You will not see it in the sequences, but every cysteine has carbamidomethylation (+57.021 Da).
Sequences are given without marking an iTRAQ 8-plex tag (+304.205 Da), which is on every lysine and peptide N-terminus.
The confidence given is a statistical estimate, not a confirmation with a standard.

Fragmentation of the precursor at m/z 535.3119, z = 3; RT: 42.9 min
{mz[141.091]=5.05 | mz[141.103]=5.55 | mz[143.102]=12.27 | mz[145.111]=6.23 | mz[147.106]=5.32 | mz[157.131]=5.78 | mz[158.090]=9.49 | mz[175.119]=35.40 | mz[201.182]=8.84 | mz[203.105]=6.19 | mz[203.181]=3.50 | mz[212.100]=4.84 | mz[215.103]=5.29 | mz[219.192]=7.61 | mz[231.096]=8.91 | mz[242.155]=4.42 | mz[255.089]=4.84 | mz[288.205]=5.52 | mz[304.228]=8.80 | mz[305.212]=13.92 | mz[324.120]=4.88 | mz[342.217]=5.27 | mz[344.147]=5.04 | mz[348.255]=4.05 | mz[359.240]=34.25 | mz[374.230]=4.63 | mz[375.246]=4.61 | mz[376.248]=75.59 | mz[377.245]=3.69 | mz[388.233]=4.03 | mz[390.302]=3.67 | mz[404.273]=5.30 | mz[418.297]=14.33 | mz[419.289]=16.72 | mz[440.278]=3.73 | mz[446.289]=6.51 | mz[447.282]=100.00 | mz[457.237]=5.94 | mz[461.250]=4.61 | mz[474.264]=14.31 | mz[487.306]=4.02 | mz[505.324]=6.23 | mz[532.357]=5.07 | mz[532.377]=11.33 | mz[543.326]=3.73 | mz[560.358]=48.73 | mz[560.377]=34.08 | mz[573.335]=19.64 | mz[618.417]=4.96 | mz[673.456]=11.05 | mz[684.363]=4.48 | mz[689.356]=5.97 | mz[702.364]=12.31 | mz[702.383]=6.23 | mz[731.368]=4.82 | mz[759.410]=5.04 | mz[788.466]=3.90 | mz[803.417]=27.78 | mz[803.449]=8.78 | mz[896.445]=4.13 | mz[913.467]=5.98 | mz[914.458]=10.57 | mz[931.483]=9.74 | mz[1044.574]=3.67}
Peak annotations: y1 (175.119) | y2 (288.205) | y3 (359.240) | y4 (474.264) | y5 (573.335) | y6 (702.383) | y7 (803.417) | y8 (931.483) | y9 (1044.574) | b1 (376.248) | b2 (447.282) | b3 (560.377) | b4 (673.456) | y1-NH3 (158.090) | y3-NH3 (342.217) | y4-NH3 (457.237) | y6-H2O (684.363) | y8-H2O (913.467) | y8-NH3 (914.458) | a1 (348.255) | a2 (419.289) | a3 (532.377) | internal TE-CO (203.105) | internal VD (215.103) | internal TE (231.096) | internal EVD (344.147) | whole tag (305.212)
ID: AAILQTEVDALR
Reliability: 0.99
Also possible: none found
Mods: only the fixed ones
Elemental formula: C63[13C]7H122N19[15N]O22
Theoretical neutral mass: 1602.9248 Da
Error: -6.8 ppm
Intensity explained: 65%
Bond coverage: 11 of 11
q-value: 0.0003
Observed mass: 1602.914 Da
Stretches of unproven order: none

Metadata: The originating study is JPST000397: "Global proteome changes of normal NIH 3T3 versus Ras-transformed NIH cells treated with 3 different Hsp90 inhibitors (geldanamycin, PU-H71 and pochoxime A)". The material is from Mus musculus. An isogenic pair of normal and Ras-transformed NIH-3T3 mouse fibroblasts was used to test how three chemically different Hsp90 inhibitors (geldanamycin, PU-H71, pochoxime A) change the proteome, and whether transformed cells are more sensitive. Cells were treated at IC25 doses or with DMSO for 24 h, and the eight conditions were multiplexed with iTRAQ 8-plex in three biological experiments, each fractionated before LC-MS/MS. Sample details: material: cultured fibroblast cells; time: 24 h treatment; medium: DMEM with 10% fetal bovine serum; mixed in run: normal NIH-3T3 and Ras-transformed NIH-3T3 cells treated with vehicle (DMSO), geldanamycin, PU-H71 or pochoxime A. Protease used: trypsin. The experiment used TripleTOF 5600 as its mass spectrometer.